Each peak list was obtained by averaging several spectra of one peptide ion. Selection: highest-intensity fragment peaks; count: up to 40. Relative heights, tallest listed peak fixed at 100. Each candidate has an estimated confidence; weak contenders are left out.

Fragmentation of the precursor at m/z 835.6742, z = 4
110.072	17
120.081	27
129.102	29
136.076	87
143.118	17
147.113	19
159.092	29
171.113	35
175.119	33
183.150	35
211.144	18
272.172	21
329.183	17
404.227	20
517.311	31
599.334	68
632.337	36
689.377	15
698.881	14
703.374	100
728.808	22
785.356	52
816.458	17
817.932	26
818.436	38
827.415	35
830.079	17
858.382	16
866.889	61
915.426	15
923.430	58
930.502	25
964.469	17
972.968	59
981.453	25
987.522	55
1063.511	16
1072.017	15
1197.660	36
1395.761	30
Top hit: M(+15.99)KQHQSADNSQGQLYIVPTPIGNLADITQR
Assignment confidence: 0.99
Mods: oxidation on M1 | Monoisotopic mass: 3338.6677 Da | Matched intensity: 73% | Protein match: Ribosomal RNA small subunit methyltransferase I (rsmI, P67087) | Location: 1-30 | Species: Escherichia coli | Residues whose order the peaks leave open: M1-L14, P18-T19, P20-I21, T28-Q29
Ions assigned:
* 110.072 = immonium H
* 136.076 = immonium Y
* 143.118 = int. IG-CO
* 171.113 = int. IG
* 175.119 = y1
* 183.150 = int. PI-CO
* 211.144 = int. PI
* 404.227 = y3
* 517.311 = y4
* 599.334 = y11++
* 632.337 = y5
* 689.377 = y13-H2O++
* 703.374 = y6
* 785.356 = b14++
* 816.458 = y7
* 858.382 = b15-NH3++
* 866.889 = b15++
* 923.430 = b16++
* 930.502 = y8
* 972.968 = b17++
* 987.522 = y9
* 1063.511 = b19-NH3++
* 1072.017 = b19++
* 1197.660 = y11
* 1395.761 = y13

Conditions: The sample comes from Escherichia coli. How were the ions fragmented? By HCD.